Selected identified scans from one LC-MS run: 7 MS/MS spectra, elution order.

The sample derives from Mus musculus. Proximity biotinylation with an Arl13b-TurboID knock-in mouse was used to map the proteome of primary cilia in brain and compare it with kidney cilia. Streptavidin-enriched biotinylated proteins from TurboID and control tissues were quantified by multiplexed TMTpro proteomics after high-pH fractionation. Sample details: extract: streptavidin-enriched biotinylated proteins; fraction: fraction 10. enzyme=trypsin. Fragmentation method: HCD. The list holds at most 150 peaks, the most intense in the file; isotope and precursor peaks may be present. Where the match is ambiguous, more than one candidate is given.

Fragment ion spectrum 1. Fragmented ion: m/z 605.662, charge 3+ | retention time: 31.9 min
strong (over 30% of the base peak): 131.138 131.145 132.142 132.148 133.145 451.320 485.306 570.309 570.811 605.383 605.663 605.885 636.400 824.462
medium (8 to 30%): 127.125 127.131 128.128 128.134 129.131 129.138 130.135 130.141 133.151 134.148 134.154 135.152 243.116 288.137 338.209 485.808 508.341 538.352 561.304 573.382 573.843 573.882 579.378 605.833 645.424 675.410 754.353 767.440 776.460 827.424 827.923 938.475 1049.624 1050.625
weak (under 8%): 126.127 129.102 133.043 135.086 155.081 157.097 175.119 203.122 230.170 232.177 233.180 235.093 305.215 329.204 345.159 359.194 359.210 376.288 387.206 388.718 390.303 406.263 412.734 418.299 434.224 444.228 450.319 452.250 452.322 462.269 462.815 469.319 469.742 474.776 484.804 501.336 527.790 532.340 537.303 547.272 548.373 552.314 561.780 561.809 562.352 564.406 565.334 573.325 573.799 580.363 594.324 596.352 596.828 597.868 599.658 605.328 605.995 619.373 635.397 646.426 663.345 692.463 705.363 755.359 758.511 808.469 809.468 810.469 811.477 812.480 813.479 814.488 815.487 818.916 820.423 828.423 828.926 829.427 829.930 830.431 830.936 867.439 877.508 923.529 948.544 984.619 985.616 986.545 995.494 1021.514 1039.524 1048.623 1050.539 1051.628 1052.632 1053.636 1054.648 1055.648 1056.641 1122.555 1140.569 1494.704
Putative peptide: [TMTpro]-TMGC[Carbamidomethyl]LATTHSK[TMTpro] (secure, 99%)
Monoisotopic mass: 1813.9676 Da | Cleavages seen: 10 of 10 | Observed mass: 1813.964 Da
Fragment ions: {"132.142": "reporter", "132.148": "reporter", "133.145": "reporter", "605.663": "precursor³⁺", "451.320": "y1", "131.138": "reporter", "131.145": "reporter", "538.352": "y2", "130.141": "reporter", "129.131": "reporter", "127.131": "reporter", "128.134": "reporter", "130.135": "reporter", "128.128": "reporter", "127.125": "reporter", "754.353": "b4", "675.410": "y3", "135.152": "reporter", "129.138": "reporter", "134.148": "reporter", "134.154": "reporter", "133.151": "reporter", "938.475": "b6", "338.209": "y3²⁺", "776.460": "y4", "867.439": "b5", "605.995": "precursor³⁺ 13C", "126.127": "reporter", "599.658": "precursor-H2O³⁺", "305.215": "cleaved tag", "1122.555": "b8-H2O", "1039.524": "b7", "877.508": "y5", "1140.569": "b8", "329.204": "y3-H2O²⁺", "406.263": "b1", "948.544": "y6", "1021.514": "b7-H2O", "345.159": "C[Carbamidomethyl]LA internal", "537.303": "b2", "594.324": "b3", "755.359": "b4 13C", "452.322": "y1 13C", "705.363": "y10²⁺", "474.776": "y6²⁺", "133.043": "imm(C(cam))"}

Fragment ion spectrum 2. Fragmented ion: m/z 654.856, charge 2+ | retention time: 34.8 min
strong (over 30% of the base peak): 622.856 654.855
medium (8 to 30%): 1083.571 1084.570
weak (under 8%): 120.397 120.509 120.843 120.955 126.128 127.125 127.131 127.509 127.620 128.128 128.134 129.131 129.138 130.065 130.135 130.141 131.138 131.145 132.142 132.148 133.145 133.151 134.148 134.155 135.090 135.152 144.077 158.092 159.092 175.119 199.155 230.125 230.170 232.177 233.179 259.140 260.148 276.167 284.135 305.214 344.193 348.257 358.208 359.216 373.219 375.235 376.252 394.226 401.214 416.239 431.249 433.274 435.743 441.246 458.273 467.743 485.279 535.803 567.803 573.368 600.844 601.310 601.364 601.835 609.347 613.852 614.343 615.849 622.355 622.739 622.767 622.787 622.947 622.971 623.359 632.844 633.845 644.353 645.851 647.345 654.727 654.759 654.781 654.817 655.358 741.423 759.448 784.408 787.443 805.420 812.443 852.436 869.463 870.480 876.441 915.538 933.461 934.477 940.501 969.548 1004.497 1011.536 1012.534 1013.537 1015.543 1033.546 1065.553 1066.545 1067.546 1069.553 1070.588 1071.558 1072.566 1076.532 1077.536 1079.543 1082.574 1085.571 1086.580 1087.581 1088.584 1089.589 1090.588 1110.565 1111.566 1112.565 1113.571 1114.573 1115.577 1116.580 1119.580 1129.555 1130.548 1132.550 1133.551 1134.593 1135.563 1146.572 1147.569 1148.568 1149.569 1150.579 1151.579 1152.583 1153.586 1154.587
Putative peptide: [TMTpro]-AGPAWM[Oxidation]VTR (probable, 90%)
Monoisotopic mass: 1307.6981 Da | Cleavages seen: 7 of 8 | Observed mass: 1307.697 Da
Fragment ions: {"622.856": "precursor-CH4SO²⁺", "654.855": "precursor²⁺", "135.152": "reporter", "132.142": "reporter", "132.148": "reporter", "133.145": "reporter", "129.138": "reporter", "130.135": "reporter", "131.138": "reporter", "133.151": "reporter", "131.145": "reporter", "134.148": "reporter", "134.155": "reporter", "126.128": "reporter", "129.131": "reporter", "130.141": "reporter", "759.448": "a5", "175.119": "y1", "869.463": "y8-CH4SO", "601.364": "b4", "376.252": "b1", "623.359": "precursor-CH4SO²⁺ 13C", "787.443": "b5", "933.461": "y8", "259.140": "y2-NH3", "127.131": "reporter", "655.358": "precursor²⁺ 13C", "128.134": "reporter", "127.125": "reporter", "870.480": "b6-CH4SO", "159.092": "imm(W)", "128.128": "reporter", "433.274": "b2", "1015.543": "b7-H2O", "934.477": "b6", "645.851": "precursor-H2O²⁺", "812.443": "y7-CH4SO", "348.257": "a1", "1033.546": "b7", "969.548": "b7-CH4SO", "158.092": "y1-NH3", "1116.580": "b8-H2O", "358.208": "y3-NH3", "876.441": "y7", "305.214": "cleaved tag", "573.368": "a4", "1134.593": "b8", "375.235": "y3", "458.273": "y4-CH4SO", "276.167": "y2", "644.353": "y5-CH4SO"}

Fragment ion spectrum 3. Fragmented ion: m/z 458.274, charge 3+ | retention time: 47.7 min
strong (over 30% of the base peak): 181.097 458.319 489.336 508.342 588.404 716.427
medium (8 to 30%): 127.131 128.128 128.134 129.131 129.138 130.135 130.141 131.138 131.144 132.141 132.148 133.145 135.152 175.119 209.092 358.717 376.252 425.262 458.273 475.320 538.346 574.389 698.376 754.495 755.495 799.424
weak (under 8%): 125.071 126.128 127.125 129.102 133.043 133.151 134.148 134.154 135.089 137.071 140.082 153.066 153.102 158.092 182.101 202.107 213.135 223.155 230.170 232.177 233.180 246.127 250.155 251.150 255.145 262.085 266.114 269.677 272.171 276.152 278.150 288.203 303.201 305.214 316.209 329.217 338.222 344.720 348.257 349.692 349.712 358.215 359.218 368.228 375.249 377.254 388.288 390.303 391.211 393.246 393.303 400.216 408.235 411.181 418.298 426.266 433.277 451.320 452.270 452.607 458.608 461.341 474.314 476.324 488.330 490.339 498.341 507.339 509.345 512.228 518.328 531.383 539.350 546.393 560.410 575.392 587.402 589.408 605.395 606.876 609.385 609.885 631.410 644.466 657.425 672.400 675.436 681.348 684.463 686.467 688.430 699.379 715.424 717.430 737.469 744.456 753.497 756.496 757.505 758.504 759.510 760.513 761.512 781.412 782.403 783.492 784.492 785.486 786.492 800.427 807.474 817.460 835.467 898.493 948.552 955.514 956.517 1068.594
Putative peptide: [TMTpro]-LGVTC[Carbamidomethyl]IHIR (secure, 99%)
Monoisotopic mass: 1371.7981 Da | Cleavages seen: 8 of 8 | Observed mass: 1371.800 Da
Fragment ions: {"475.320": "b2", "133.145": "reporter", "132.141": "reporter", "132.148": "reporter", "131.138": "reporter", "131.144": "reporter", "698.376": "y5", "130.141": "reporter", "425.262": "y3", "574.389": "b3", "799.424": "y6", "129.131": "reporter", "130.135": "reporter", "538.346": "y4", "127.131": "reporter", "175.119": "y1", "135.152": "reporter", "128.128": "reporter", "458.273": "precursor³⁺", "128.134": "reporter", "129.138": "reporter", "127.125": "reporter", "133.151": "reporter", "134.148": "reporter", "418.298": "b1", "126.128": "reporter", "134.154": "reporter", "133.043": "imm(C(cam))", "288.203": "y2", "305.214": "cleaved tag", "675.436": "b4", "955.514": "y8", "213.135": "y3²⁺", "546.393": "a3", "835.467": "b5", "400.216": "y6²⁺", "657.425": "b4-H2O", "349.692": "y5²⁺", "800.427": "y6 13C", "699.379": "y5 13C", "452.270": "precursor-H2O³⁺", "476.324": "b2 13C", "390.303": "a1", "575.392": "b3 13C", "408.235": "y3-NH3", "948.552": "b6", "426.266": "y3 13C", "158.092": "y1-NH3", "539.350": "y4 13C", "458.608": "precursor³⁺ 13C", "269.677": "y4²⁺", "681.348": "y5-NH3", "956.517": "y8 13C", "391.211": "y6-H2O²⁺", "807.474": "a5", "411.181": "C[Carbamidomethyl]IH internal", "781.412": "y6-H2O", "898.493": "y7", "782.403": "y6-NH3", "817.460": "b5-H2O", "452.607": "precursor-H2O³⁺ 13C", "512.228": "TC[Carbamidomethyl]IH internal"}

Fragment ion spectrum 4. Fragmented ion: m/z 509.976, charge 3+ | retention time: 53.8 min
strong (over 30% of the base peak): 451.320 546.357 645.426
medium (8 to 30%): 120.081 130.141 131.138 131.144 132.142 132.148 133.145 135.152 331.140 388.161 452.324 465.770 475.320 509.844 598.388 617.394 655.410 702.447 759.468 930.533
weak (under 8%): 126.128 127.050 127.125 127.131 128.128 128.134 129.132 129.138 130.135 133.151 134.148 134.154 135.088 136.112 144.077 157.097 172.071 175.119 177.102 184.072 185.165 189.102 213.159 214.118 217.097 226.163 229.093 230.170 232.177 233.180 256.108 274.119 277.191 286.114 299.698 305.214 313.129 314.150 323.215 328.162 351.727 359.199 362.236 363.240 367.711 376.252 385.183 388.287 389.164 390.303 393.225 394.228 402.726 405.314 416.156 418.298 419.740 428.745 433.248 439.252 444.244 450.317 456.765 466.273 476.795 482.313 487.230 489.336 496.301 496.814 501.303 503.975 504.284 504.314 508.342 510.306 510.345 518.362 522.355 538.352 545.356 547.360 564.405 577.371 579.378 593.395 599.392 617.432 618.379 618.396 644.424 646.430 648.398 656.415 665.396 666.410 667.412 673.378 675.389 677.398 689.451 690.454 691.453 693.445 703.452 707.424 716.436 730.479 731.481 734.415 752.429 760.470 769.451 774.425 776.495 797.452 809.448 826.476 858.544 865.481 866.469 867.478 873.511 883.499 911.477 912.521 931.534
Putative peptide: [TMTpro]-LGAVGGNGFK[TMTpro] (secure, 99%)
Monoisotopic mass: 1526.9066 Da | Cleavages seen: 9 of 9 | Observed mass: 1526.906 Da
Fragment ions: {"451.320": "y1", "546.357": "b3", "645.426": "b4", "120.081": "imm(F)", "132.142": "reporter", "598.388": "y2", "133.145": "reporter", "655.410": "y3", "132.148": "reporter", "702.447": "b5", "759.468": "b6", "475.320": "b2", "930.533": "b8", "131.144": "reporter", "135.152": "reporter", "131.138": "reporter", "130.141": "reporter", "452.324": "y1 13C", "866.469": "y6-NH3", "134.154": "reporter", "547.360": "b3 13C", "129.138": "reporter", "418.298": "b1", "229.093": "GGN internal", "518.362": "a3", "130.135": "reporter", "128.128": "reporter", "127.131": "reporter", "134.148": "reporter", "129.132": "reporter", "127.125": "reporter", "126.128": "reporter", "133.151": "reporter", "128.134": "reporter", "172.071": "GN internal", "305.214": "cleaved tag", "299.698": "y2²⁺", "617.432": "a4", "646.430": "b4 13C", "504.314": "precursor-H2O³⁺ 13C", "286.114": "GGNG internal", "873.511": "b7", "809.448": "y5-NH3", "599.392": "y2 13C", "752.429": "y4-NH3", "503.975": "precursor-H2O³⁺", "769.451": "y4", "912.521": "b8-H2O", "931.534": "b8 13C", "826.476": "y5", "883.499": "y6", "656.415": "y3 13C", "703.452": "b5 13C", "390.303": "a1", "144.077": "GN-CO internal", "760.470": "b6 13C", "214.118": "VGG internal", "226.163": "y1²⁺", "328.162": "VGGN internal", "157.097": "VG internal", "867.478": "y6-NH3 13C"}

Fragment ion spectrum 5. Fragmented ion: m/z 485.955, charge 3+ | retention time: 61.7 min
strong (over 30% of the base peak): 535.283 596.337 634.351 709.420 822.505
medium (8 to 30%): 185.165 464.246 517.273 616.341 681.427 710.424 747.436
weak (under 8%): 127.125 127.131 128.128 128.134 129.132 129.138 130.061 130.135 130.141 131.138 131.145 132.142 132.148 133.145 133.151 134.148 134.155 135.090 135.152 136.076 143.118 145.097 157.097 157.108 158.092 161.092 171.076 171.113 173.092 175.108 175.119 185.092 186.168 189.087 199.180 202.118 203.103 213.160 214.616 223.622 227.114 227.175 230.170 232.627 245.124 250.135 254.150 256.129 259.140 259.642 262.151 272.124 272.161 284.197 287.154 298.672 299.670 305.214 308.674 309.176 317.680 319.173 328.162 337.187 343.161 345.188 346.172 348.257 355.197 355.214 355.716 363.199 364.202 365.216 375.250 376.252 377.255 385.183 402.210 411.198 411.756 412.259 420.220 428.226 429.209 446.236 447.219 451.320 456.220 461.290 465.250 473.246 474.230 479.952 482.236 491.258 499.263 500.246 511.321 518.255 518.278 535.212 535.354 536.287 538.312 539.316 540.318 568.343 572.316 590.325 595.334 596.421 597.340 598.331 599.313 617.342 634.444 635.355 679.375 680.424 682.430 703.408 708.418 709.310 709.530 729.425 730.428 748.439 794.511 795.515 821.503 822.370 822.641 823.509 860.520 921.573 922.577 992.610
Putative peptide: [TMTpro]-AYGLLVATTSR (secure, 99%)
Monoisotopic mass: 1454.8418 Da | Cleavages seen: 10 of 10 | Observed mass: 1454.843 Da
Fragment ions: {"709.420": "b4", "535.283": "y5", "596.337": "b3", "634.351": "y6", "822.505": "b5", "464.246": "y4", "747.436": "y7", "681.427": "a4", "517.273": "y5-H2O", "710.424": "b4 13C", "616.341": "y6-H2O", "185.165": "LV-CO internal", "536.287": "y5 13C", "635.355": "y6 13C", "823.509": "b5 13C", "376.252": "b1", "175.119": "y1", "363.199": "y3", "539.316": "b2", "597.340": "b3 13C", "143.118": "GL-CO internal", "308.674": "y6-H2O²⁺", "245.124": "y2-NH3", "136.076": "imm(Y)", "262.151": "y2", "213.160": "LV internal", "794.511": "a5", "171.113": "GL internal", "446.236": "y4-H2O", "729.425": "y7-H2O", "346.172": "y3-NH3", "259.140": "y5-H2O²⁺", "158.092": "y1-NH3", "134.155": "reporter", "465.250": "y4 13C", "133.151": "reporter", "748.439": "y7 13C", "135.152": "reporter", "682.430": "a4 13C", "134.148": "reporter", "129.132": "reporter", "127.125": "reporter", "921.573": "b6", "128.134": "reporter", "129.138": "reporter", "127.131": "reporter", "345.188": "y3-H2O", "348.257": "a1", "447.219": "y4-NH3", "128.128": "reporter", "617.342": "y6-H2O 13C", "132.142": "reporter", "130.135": "reporter", "132.148": "reporter", "131.145": "reporter", "173.092": "AT internal", "199.180": "LL-CO internal", "518.255": "y5-NH3", "185.092": "TT-H2O internal", "518.278": "y5-H2O 13C", "130.141": "reporter", "133.145": "reporter", "540.318": "b2 13C", "131.138": "reporter", "511.321": "a2", "189.087": "TS internal", "305.214": "cleaved tag", "203.103": "TT internal", "795.515": "a5 13C", "309.176": "y6-H2O²⁺ 13C", "568.343": "a3", "145.097": "AT-CO internal", "317.680": "y6²⁺", "227.175": "LL internal", "730.428": "y7-H2O 13C", "161.092": "TS-CO internal", "284.197": "GLL internal", "364.202": "y3 13C", "223.622": "y4-H2O²⁺", "272.161": "VAT internal", "232.627": "y4²⁺", "175.108": "TT-CO internal", "479.952": "precursor-H2O³⁺", "259.642": "y5-H2O²⁺ 13C", "365.216": "y7-H2O²⁺", "157.108": "y1-H2O", "186.168": "LV-CO internal 13C", "377.255": "b1 13C", "922.577": "b6 13C", "860.520": "y8", "992.610": "b7", "171.076": "TS-H2O internal", "254.150": "VAT-H2O internal"}

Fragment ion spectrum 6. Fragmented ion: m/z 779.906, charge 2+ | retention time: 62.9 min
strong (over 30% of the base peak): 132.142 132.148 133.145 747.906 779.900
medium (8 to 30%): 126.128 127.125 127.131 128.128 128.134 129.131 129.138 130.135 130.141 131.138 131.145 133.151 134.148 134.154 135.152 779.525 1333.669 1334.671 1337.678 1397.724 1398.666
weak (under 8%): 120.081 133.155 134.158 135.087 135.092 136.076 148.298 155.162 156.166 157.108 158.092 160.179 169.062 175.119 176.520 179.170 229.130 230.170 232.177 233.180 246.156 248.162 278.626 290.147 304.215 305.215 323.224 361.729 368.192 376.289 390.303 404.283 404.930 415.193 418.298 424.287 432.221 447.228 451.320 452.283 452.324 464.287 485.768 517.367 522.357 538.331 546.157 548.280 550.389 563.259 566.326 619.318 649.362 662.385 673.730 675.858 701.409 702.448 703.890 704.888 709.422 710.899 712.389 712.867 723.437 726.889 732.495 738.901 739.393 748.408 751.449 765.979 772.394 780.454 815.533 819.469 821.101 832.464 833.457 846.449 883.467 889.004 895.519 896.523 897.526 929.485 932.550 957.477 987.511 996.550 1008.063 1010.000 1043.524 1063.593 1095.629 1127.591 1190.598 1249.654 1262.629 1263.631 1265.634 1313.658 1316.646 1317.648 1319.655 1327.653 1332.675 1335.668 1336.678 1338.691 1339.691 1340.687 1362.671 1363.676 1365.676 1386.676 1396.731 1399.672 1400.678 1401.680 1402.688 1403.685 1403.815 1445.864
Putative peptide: [TMTpro]-FNM[Oxidation]GLLMGEAR (probable, 90%)
Monoisotopic mass: 1557.7968 Da | Cleavages seen: 8 of 10 | Observed mass: 1557.797 Da
Fragment ions: {"747.906": "precursor-CH4SO²⁺", "132.142": "reporter", "132.148": "reporter", "133.145": "reporter", "131.138": "reporter", "131.145": "reporter", "130.141": "reporter", "134.148": "reporter", "130.135": "reporter", "129.131": "reporter", "128.134": "reporter", "133.151": "reporter", "127.131": "reporter", "128.128": "reporter", "135.152": "reporter", "127.125": "reporter", "134.154": "reporter", "129.138": "reporter", "126.128": "reporter", "246.156": "y2", "175.119": "y1", "846.449": "y8", "1043.524": "y10-CH4SO", "748.408": "precursor-CH4SO²⁺ 13C", "424.287": "a1", "452.283": "b1", "1249.654": "b9-CH4SO", "772.394": "y7-NH3", "305.215": "cleaved tag", "819.469": "b5-CH4SO", "932.550": "b6-CH4SO", "538.331": "a2", "883.467": "b5", "229.130": "y2-NH3", "929.485": "y9-CH4SO", "1063.593": "b7-CH4SO", "158.092": "y1-NH3", "1127.591": "b7", "996.550": "b6", "1313.658": "b9", "563.259": "y5", "432.221": "y4", "120.081": "imm(F)", "566.326": "b2", "133.155": "reporter", "415.193": "y4-NH3", "157.108": "y1-H2O", "649.362": "b3-CH4SO", "134.158": "reporter"}

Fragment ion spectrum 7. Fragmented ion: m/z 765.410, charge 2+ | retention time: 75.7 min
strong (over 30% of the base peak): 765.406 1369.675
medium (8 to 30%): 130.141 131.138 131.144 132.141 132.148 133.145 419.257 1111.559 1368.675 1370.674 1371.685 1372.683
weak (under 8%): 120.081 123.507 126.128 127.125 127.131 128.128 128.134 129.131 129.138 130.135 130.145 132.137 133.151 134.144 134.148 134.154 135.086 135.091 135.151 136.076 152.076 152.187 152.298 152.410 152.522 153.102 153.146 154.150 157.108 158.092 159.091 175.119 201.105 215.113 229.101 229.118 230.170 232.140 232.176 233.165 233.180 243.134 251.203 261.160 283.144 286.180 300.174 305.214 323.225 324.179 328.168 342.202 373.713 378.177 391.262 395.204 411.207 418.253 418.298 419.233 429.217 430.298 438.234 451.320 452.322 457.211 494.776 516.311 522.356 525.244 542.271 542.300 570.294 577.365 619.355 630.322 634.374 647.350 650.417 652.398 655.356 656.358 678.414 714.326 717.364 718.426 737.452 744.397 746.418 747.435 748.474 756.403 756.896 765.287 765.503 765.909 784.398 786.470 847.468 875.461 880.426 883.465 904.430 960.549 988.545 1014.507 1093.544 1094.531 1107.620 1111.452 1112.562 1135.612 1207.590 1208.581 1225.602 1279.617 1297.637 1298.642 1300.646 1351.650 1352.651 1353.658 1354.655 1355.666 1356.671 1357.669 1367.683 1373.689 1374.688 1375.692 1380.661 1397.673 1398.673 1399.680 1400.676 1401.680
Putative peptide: [TMTpro]-NPMVELFYGR (secure, 99%)
Monoisotopic mass: 1528.8033 Da | Cleavages seen: 9 of 9 | Observed mass: 1528.805 Da
Fragment ions: {"765.406": "precursor²⁺", "132.141": "reporter", "132.148": "reporter", "133.145": "reporter", "1111.559": "y9", "131.138": "reporter", "131.144": "reporter", "419.257": "b1", "130.141": "reporter", "129.131": "reporter", "655.356": "y5", "875.461": "b5", "130.135": "reporter", "765.909": "precursor²⁺ 13C", "127.131": "reporter", "128.134": "reporter", "129.138": "reporter", "175.119": "y1", "756.896": "precursor-NH3²⁺", "128.128": "reporter", "988.545": "b6", "647.350": "b3", "127.125": "reporter", "746.418": "b4", "135.151": "reporter", "133.151": "reporter", "134.154": "reporter", "391.262": "a1", "1135.612": "b7", "134.148": "reporter", "120.081": "imm(F)", "883.465": "y7", "784.398": "y6", "126.128": "reporter", "136.076": "imm(Y)", "457.211": "PMVE internal", "1112.562": "y9 13C", "378.177": "y3-NH3", "395.204": "y3", "305.214": "cleaved tag", "158.092": "y1-NH3", "542.271": "y4", "229.101": "PM internal", "215.113": "y2-NH3", "570.294": "PMVEL internal", "1014.507": "y8", "201.105": "PM-CO internal", "717.364": "PMVELF internal", "1094.531": "y9-NH3", "328.168": "PMV internal", "232.140": "y2", "756.403": "precursor-H2O²⁺", "229.118": "VE internal", "619.355": "a3", "516.311": "b2", "157.108": "y1-H2O", "132.137": "reporter", "342.202": "VEL internal", "1107.620": "a7", "718.426": "a4", "233.165": "LF-CO internal", "243.134": "EL internal", "656.358": "y5 13C", "525.244": "y4-NH3", "847.468": "a5", "130.145": "reporter", "261.160": "LF internal", "630.322": "b3-NH3", "960.549": "a6", "1093.544": "y9-H2O", "134.144": "reporter"}